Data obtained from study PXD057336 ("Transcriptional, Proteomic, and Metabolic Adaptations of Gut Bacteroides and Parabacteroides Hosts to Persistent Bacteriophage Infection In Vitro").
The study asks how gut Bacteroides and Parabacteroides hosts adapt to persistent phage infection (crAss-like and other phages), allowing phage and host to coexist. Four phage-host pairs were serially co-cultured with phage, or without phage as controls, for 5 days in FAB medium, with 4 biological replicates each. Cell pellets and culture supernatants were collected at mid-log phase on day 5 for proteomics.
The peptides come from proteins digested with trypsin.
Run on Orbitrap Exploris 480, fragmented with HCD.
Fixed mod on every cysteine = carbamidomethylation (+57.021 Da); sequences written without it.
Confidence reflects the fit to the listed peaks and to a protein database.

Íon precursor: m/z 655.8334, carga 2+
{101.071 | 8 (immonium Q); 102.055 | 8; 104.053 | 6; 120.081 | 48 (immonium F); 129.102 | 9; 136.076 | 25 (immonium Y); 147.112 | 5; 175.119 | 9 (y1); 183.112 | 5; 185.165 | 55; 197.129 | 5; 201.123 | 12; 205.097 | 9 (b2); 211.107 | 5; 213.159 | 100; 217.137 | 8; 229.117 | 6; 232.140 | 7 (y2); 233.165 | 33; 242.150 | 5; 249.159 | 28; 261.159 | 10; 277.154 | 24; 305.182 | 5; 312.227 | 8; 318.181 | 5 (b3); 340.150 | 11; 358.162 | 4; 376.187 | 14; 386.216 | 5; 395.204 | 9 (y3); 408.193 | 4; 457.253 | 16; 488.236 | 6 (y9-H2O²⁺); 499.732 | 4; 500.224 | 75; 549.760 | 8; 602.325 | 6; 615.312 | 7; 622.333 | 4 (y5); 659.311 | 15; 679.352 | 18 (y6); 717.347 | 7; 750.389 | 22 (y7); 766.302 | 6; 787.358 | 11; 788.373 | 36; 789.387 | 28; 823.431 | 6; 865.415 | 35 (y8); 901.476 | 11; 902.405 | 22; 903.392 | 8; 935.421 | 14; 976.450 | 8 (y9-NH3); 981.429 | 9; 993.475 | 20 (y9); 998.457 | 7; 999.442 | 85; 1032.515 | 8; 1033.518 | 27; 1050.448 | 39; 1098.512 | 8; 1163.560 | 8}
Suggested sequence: FGLQDAGNIYGR
Match probability: 90%
PTMs: none
Theoretical neutral mass: 1309.6415 Da
Error: +8.2 ppm
Bonds covered: 9 of 11
Neutral mass: 1309.652 Da
Probably mixed in: FLDFESDAPNR/2 at m/z 655.80, with 261.159 (b2), 376.187 (b3), 386.216 (y3), 457.253 (y4), 659.311 (y6), 935.421 (y8), 1050.448 (y9)